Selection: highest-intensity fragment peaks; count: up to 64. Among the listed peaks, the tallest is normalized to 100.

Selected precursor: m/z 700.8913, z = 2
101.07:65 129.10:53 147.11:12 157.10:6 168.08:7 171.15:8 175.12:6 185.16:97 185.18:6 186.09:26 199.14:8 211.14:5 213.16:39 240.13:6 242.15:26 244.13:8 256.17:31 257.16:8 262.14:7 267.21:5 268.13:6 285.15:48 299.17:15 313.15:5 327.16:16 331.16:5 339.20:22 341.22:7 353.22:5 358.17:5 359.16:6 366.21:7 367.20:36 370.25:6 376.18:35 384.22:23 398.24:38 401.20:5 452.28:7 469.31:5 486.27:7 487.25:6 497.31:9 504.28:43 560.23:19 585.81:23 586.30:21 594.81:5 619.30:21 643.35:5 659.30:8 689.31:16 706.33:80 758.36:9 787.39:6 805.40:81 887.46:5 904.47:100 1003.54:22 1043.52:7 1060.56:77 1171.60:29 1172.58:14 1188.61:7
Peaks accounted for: 147.11 -> y1 +K, 262.14 -> y2 +D, 376.18 -> y3 +N, 504.28 -> y4 +K, 619.30 -> y5 +D, 706.33 -> y6 +S, 805.40 -> y7 +V, 904.47 -> y8 +V, 1003.54 -> y9 +V, 1060.56 -> y10 +G, 1188.61 -> y11 +Q, 594.81 -> y11 2+, 213.16 -> b2 +VL, 341.22 -> b3 +Q, 398.24 -> b4 +G, 497.31 -> b5 +V, 129.10 -> y1-H2O, 244.13 -> y2-H2O, 358.17 -> y3-H2O, 359.16 -> y3-NH3, 486.27 -> y4-H2O, 487.25 -> y4-NH3, 689.31 -> y6-NH3, 787.39 -> y7-H2O, 1171.60 -> y11-NH3, 585.81 -> y11-H2O 2+, 586.30 -> y11-NH3 2+, 185.16 -> a2, 370.25 -> a4, 469.31 -> a5, 157.10 -> int. GV, 171.15 -> int. VV-CO, 186.09 -> int. QG, 199.14 -> int. VV, 242.15 -> int. LQ, 256.17 -> int. GVV, 285.15 -> int. QGV, 299.17 -> int. LQG, 313.15 -> int. SDK-H2O, 331.16 -> int. SDK, 384.22 -> int. QGVV, 401.20 -> int. VVSD, 101.07 -> Imm-Q
Hits:
1. VLQGVVVSDKNDK: 99%
Modified residues: none
Monoisotopic mass: 1399.7671 Da
Error: +0.7 ppm
Explained intensity: 84%
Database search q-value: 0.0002
Order taken from the database: V1-L2

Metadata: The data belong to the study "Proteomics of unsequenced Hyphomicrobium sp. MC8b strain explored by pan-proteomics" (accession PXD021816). The sample material stems from Hyphomicrobium sp. MC8b. Conditions of this sample: strain: MC8b; material: cells; medium: mineral minimal medium; time: exponential phase; genome: PRJEB40967. The peptides come from proteins digested with trypsin. MS instrument: Q Exactive HF.